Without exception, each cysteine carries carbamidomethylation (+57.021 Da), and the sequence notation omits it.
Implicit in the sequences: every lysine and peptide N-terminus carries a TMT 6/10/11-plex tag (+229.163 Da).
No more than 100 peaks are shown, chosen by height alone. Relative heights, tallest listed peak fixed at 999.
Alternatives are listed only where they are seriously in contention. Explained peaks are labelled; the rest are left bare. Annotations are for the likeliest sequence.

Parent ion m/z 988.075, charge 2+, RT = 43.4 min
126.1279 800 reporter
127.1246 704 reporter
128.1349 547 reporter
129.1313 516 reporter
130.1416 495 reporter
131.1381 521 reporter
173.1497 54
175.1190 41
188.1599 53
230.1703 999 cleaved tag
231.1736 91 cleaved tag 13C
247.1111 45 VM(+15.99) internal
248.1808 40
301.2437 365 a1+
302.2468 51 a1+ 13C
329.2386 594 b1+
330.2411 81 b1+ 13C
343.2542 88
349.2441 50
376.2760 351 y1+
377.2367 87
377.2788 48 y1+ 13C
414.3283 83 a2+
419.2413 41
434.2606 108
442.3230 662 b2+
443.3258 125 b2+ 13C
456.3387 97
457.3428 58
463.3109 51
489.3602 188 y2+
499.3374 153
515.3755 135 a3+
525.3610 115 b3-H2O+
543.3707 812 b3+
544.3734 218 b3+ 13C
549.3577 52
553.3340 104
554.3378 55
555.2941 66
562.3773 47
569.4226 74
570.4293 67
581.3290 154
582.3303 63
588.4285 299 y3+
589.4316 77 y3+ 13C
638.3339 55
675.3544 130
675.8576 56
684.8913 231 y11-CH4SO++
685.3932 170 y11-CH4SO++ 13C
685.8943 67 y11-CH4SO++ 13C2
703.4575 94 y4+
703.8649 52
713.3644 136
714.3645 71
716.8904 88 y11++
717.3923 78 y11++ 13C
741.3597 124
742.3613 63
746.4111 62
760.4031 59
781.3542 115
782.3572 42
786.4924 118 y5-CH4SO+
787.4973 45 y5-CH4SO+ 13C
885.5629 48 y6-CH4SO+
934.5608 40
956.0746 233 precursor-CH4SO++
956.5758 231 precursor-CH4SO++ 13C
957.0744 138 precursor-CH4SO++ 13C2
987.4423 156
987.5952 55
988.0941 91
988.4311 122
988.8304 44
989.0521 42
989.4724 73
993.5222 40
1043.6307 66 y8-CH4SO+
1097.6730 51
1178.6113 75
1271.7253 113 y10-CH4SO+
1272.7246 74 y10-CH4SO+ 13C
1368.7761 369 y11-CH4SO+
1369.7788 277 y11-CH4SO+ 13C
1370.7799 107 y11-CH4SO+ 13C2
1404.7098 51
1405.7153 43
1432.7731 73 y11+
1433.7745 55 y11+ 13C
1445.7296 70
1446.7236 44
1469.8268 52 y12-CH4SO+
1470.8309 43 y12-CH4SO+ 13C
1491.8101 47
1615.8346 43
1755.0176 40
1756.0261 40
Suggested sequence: VLTPPMGTVM(+15.99)DVLK
Estimated probability: 0.99
Other candidates: none in contention
PTMs: oxidation on M10 | Molecular formula: C83[13C]8H157N17[15N]2O24S2 | Theoretical neutral mass: 1974.1299 Da | Protein: Transforming growth factor-beta-induced protein ig-h3 (TGFBI, Q15582) | Position in protein: 497-510 | Taxon: Homo sapiens | Order not shown by the fragments: P4-M10

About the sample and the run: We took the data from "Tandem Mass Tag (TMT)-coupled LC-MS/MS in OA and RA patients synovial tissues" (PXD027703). Sampled organism(s): Homo sapiens. Quantitative proteomics comparing synovial tissue from rheumatoid arthritis and osteoarthritis patients undergoing joint replacement. Patient samples were pooled into three groups per disease, TMT-labelled, combined into one multiplex and fractionated by high pH reversed phase; each run is one fraction of the mixed sample. The sample: run type: fraction series; material: synovial tissue; mixed groups: rheumatoid arthritis pools and osteoarthritis pools; extract: high pH reversed-phase peptide fraction. Protease for the digest: trypsin. Fragmentation was carried out by HCD, with Q Exactive as the instrument.